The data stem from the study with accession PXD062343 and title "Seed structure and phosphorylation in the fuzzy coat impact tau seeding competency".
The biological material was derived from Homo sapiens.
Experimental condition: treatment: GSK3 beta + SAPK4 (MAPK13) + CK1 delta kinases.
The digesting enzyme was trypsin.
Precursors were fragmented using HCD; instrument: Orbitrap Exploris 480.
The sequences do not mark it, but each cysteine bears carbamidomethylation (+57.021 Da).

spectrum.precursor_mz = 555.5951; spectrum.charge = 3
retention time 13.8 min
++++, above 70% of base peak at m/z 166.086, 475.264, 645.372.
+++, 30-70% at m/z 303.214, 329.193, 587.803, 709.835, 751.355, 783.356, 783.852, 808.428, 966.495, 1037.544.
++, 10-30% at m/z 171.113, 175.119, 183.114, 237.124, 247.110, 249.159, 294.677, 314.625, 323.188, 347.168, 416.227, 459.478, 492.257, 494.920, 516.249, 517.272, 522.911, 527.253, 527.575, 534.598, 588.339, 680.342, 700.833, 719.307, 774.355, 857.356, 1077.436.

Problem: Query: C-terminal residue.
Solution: Lysine, written K.

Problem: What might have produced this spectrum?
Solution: VM[Oxidation]EDHAGTYGLGDRK
Chance of being right: 99%
Other contenders: none

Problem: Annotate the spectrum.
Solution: 645.37 y6; 475.26 y4; 966.50 y9; 303.21 y2; 709.84 y13^2+; 783.85 y14^2+ isotope; 751.36 y14-CH4SO^2+; 808.43 y7; 587.80 y11^2+; 1037.54 y10; 783.36 y14^2+; 588.34 y5; 857.36 b8; 323.19 y6^2+; 247.11 b2; 1077.44 b10; 700.83 y13-H2O^2+; 171.11 internal GL; 314.63 b5^2+; 774.36 y14-H2O^2+; 183.11 b2-CH4SO; 294.68 y5^2+

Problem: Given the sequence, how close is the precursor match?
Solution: Referenced to the computed m/z of 555.5947, the error is +0.6 ppm.

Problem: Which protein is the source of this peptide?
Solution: Microtubule-associated protein tau (MAPT, P10636), residues 10 to 24.

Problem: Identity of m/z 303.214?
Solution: The peak at m/z 303.214 is assigned to y2, which represents the last 2 residues (RK), charge 1+.